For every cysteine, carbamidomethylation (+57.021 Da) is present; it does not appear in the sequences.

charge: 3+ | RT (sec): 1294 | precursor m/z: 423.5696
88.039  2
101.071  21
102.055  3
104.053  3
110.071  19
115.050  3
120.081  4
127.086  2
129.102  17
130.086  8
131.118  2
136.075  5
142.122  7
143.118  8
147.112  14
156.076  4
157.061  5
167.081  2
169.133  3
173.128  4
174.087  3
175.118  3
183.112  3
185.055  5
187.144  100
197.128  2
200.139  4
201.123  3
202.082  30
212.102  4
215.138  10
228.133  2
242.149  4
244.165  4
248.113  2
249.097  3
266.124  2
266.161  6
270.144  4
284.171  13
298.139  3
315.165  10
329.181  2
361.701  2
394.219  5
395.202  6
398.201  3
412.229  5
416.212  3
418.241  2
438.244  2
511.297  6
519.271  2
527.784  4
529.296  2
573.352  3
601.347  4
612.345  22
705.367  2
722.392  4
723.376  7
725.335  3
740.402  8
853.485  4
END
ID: TISNLQTVQHK (99%)
Modified residues: none
Molecular formula: C54H93N17O18
Calculated mass: 1267.6884 Da
Mass error: -1.2 ppm
Intensity explained: 79%
Backbone bonds with an ion: 8 of 10
Species: Sparus aurata
Measured neutral mass: 1267.687 Da
Assignments:
101.071: immonium Q
110.071: immonium H
129.102: y_1-18
130.086: y_1-17
147.112: y_1
173.128: int. IS-28
174.087: int. SN-28
183.112: int. IS-18
187.144: a_2
197.128: b_2-18
200.139: int. NL-28
201.123: int. IS
202.082: int. SN
215.138: b_2
228.133: int. NL
242.149: int. LQ
266.124: int. QH
266.161: y_2-18
284.171: y_2
315.165: int. ISN
329.181: int. QTV
361.701: y_6-18^2
394.219: y_3-18
395.202: y_3-17
398.201: b_4-18
412.229: y_3
416.212: b_4
418.241: y_7-18^2
511.297: y_4
519.271: y_9-17^2
527.784: y_9^2
529.296: b_5
612.345: y_5
722.392: y_6-18
723.376: y_6-17
740.402: y_6
853.485: y_7

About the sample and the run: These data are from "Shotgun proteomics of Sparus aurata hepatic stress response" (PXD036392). The sample was taken from Sparus aurata. Experimental condition: material: liver; trial: overcrowding; time: 54 days. Enzyme: trypsin. The data come from Q Exactive.